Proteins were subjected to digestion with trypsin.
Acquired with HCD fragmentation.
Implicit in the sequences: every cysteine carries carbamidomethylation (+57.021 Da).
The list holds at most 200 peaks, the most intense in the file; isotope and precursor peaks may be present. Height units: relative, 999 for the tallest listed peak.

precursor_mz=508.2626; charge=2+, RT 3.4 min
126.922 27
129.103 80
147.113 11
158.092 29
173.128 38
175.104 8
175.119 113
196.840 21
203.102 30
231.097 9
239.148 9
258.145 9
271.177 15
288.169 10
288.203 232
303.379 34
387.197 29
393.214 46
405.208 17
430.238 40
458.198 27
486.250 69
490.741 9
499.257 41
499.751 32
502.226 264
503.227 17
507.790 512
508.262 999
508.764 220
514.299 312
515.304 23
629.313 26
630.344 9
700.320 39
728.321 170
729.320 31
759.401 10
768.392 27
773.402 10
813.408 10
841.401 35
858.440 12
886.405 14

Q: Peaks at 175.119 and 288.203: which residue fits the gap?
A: The peaks are 113.084 apart, matching leucine or isoleucine (L/I) with residue mass 113.084.

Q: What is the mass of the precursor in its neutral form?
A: Result 1014.511 Da; calc: (m/z − 1.00728) × 2.

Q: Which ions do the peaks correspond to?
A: 175.119 = y1 +R, 288.203 = y2 +L, 514.299 = y4 +PE, 629.313 = y5 +D, 393.214 = y6(2+) +R, 231.097 = b2 +TE, 387.197 = b3 +R, 502.226 = b4 +D, 728.321 = b6 +PE, 841.401 = b7 +L, 158.092 = y1-17, 271.177 = y2-17, 768.392 = y6-17, 203.102 = a2, 813.408 = a7, 499.257 = precursor-18(2+), 499.751 = precursor-17(2+), 508.262 = precursor(2+), 503.227 = b4 iso1, 508.764 = precursor(2+) iso1, 515.304 = y4 iso1, 729.320 = b6 iso1

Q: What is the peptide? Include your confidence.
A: TERDPELR
Estimated confidence: 0.95

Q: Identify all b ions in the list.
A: b2, b3, b4, b6 and b7.